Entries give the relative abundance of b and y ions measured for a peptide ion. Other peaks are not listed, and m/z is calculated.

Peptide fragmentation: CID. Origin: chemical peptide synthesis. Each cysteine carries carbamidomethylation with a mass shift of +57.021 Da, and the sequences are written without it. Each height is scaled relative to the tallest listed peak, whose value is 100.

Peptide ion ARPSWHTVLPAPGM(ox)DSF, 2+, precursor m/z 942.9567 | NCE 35
325.198 1 b(3)+
368.145 1 y(3)+
412.230 1 b(4)+
468.246 1 b(8)++
515.181 1 y(4)+
572.202 1 y(5)+
573.314 1 b(10)++
598.310 4 b(5)+
608.833 1 b(11)++
644.306 1 y(12)++
657.359 1 b(12)++
669.255 69 y(6)+
685.870 1 b(13)++
735.369 10 b(6)+
737.345 2 y(13)++
740.292 5 y(7)+
759.388 4 b(14)++
780.861 1 y(14)++
816.901 21 b(15)++
829.388 4 y(15)++
836.416 6 b(7)+
837.345 83 y(8)+
860.417 7 b(16)++
907.438 12 y(16)++
935.485 20 b(8)+
950.429 6 y(9)+
1048.569 100 b(9)+
1049.497 64 y(10)+
1145.621 3 b(10)+
1150.545 3 y(11)+
1216.659 62 b(11)+
1287.604 4 y(12)+
1313.711 1 b(12)+
1370.733 1 b(13)+
1473.683 1 y(13)+
1517.768 1 b(14)+
1560.715 1 y(14)+
1632.795 1 b(15)+
1657.768 4 y(15)+

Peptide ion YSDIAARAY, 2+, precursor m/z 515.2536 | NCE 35
182.081 95 y(1)+
251.103 23 b(2)+
253.118 7 y(2)+
276.150 1 y(5)++
366.130 19 b(3)+
390.206 1 y(7)++
409.219 23 y(3)+
424.717 100 b(8)++
479.214 26 b(4)+
480.257 37 y(4)+
550.251 18 b(5)+
551.294 81 y(5)+
621.288 6 b(6)+
664.378 14 y(6)+
777.389 14 b(7)+
779.405 40 y(7)+
848.426 93 b(8)+
866.437 9 y(8)+

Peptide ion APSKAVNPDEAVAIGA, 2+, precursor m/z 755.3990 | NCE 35
256.129 1 b(3)+
260.160 3 y(3)+
331.198 9 y(4)+
383.216 1 b(8)++
384.224 4 b(4)+
430.266 2 y(5)+
455.261 4 b(5)+
501.303 3 y(6)+
505.251 1 b(10)++
540.770 7 b(11)++
554.330 27 b(6)+
590.304 30 b(12)++
625.822 100 b(13)++
630.346 7 y(7)+
668.373 45 b(7)+
671.354 2 y(14)++
682.364 75 b(14)++
710.875 98 b(15)++
719.880 15 y(15)++
745.373 1 y(8)+
765.425 2 b(8)+
842.425 20 y(9)+
880.452 7 b(9)+
956.468 13 y(10)+
1009.495 7 b(10)+
1055.537 2 y(11)+
1080.532 7 b(11)+
1126.574 1 y(12)+
1179.600 30 b(12)+
1250.638 15 b(13)+
1254.669 1 y(13)+
1341.701 1 y(14)+
1363.722 1 b(14)+